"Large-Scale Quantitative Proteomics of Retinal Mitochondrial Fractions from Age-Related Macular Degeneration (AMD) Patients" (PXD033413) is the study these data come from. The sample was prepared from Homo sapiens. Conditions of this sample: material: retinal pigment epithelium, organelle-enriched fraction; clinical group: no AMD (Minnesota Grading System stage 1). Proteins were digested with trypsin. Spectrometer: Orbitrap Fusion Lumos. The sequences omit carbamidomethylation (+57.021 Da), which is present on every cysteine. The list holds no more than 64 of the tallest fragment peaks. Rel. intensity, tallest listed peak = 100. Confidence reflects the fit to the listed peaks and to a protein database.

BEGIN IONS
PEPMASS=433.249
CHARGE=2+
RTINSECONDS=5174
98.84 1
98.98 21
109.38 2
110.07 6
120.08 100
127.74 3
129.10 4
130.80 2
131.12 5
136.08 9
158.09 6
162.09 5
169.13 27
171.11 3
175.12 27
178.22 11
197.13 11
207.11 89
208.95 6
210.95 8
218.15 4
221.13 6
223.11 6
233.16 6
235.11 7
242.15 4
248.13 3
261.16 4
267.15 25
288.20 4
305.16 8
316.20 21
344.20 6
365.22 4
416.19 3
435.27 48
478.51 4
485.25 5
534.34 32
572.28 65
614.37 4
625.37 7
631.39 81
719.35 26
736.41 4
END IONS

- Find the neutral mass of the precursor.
  M = (m/z − 1.00728) × 2 = 864.483 Da.

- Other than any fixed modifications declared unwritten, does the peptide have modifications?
  Negative.

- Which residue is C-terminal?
  Arginine [R].

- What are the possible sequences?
  SFPVFLR [99%]

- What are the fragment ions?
  y1+ 175.12 | y2+ 288.20 | y3+ 435.27 | y4+ 534.34 | y5+ 631.39 | y5++ 316.20 | b2+ 235.11 | y1-NH3+ 158.09 | y5-NH3+ 614.37 | a2+ 207.11 | internal PV-CO 169.13 | internal PV 197.13 | internal FL-CO 233.16 | internal FL 261.16 | internal FPV 344.20 | F immonium 120.08

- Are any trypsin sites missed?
  Count: 0.

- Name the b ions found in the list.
  b2.

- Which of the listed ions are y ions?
  y1, y2, y3, y4 and y5.

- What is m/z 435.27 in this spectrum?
  The m/z 435.27 peak is y3+, meaning the last 3 residues (FLR), charge 1+.